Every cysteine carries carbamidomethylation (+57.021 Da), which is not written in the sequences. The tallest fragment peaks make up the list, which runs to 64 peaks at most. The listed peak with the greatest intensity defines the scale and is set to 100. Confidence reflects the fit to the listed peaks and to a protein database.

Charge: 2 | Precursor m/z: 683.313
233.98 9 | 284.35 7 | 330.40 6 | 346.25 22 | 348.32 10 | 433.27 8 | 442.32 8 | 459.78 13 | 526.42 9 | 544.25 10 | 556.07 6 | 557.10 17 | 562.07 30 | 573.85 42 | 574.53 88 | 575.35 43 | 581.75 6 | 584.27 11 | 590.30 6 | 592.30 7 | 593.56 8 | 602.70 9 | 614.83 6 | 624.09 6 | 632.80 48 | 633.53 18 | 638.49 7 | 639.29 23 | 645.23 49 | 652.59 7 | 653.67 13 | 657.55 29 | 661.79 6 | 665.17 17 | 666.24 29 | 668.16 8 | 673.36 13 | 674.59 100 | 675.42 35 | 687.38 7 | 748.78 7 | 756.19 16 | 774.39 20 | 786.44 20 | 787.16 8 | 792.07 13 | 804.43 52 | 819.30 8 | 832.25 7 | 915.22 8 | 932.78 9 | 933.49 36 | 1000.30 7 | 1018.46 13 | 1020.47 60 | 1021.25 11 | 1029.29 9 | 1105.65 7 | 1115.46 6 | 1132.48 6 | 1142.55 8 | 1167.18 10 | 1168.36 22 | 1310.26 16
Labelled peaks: y(3)+ at 348.32; y(5)+ at 574.53; y(6)+ at 675.42; y(7)+ at 804.43; y(8)+ at 933.49; y(9)+ at 1020.47; y(10)++ at 584.27; y(11)++ at 632.80; b(3)+ at 346.25; b(4)+ at 433.27; b(9)+ at 1018.46; b(10)+ at 1132.48; y(7)-H2O+ at 786.44; b(5)-H2O+ at 544.25; b(6)-H2O+ at 673.36; b(7)-H2O+ at 774.39; b(10)-NH3+ at 1115.46; prec-H2O++ at 674.59; y(5)+ M+1 at 575.35
Likeliest peptide: TPFSEETPENSK
ID confidence: confident, 99%
Modifications: none
Explained intensity: 51%
Bonds covered: 9 of 11
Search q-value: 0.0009
Protein match: Tubuliform egg casing silk strands structural domain-containing protein (NPIL_571941, A0A8X6MY14)
Protein's organism: Nephila pilipes
Order not shown by the fragments: P8-E9, S11-K12

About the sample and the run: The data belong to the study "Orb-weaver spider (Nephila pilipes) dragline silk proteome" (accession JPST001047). Organism: Nephila pilipes. Cleaved with trypsin. Source instrument: LTQ Orbitrap. The fragment scans are low resolution (about ±0.5 m/z).